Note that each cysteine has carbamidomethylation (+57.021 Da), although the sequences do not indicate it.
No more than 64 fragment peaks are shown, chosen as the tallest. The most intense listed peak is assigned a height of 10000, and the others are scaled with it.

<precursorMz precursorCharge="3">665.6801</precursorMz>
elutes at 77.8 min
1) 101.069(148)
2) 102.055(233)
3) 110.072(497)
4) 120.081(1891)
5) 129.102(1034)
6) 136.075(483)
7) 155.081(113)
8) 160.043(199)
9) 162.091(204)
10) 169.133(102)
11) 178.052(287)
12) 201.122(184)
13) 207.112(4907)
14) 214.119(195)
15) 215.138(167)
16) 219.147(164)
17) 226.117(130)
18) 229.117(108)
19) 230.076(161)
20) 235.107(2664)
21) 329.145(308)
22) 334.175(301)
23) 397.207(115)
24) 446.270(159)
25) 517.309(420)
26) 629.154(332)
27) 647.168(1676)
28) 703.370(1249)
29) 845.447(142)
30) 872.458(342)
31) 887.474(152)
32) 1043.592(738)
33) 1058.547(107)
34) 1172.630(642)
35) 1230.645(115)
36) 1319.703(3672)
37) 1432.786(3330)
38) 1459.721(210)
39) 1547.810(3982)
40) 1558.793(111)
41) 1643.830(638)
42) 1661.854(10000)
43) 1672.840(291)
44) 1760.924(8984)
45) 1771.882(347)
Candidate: SFVNDIFERIAGEASRLA (secure)
PTMs: none | Calculated mass: 1994.0221 Da | Error: -1.8 ppm | Backbone bonds with an ion: 10 of 17 | Observed mass: 1994.018 Da
Fragment annotation: 102.055 immonium E | 120.081 immonium F | 201.122 int. DI-CO | 207.112 a2 | 214.119 int. VN | 229.117 int. DI | 230.076 int. ND | 235.107 b2 | 329.145 int. VND | 334.175 b3 | 446.270 y4 | 517.309 y5 | 703.370 y7 | 872.458 y16-NH3++ | 1043.592 y10 | 1172.630 y11 | 1319.703 y12 | 1432.786 y13 | 1547.810 y14 | 1643.830 y15-H2O | 1661.854 y15 | 1760.924 y16

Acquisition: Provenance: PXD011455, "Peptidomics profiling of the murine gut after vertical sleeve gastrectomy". The sample derives from Mus musculus. Sample conditions: extract: 80% acetonitrile supernatant, HLB solid phase extraction, reduced and alkylated peptides. Enzyme: none (no digestion step). Tandem mass spectra were obtained on Q Exactive.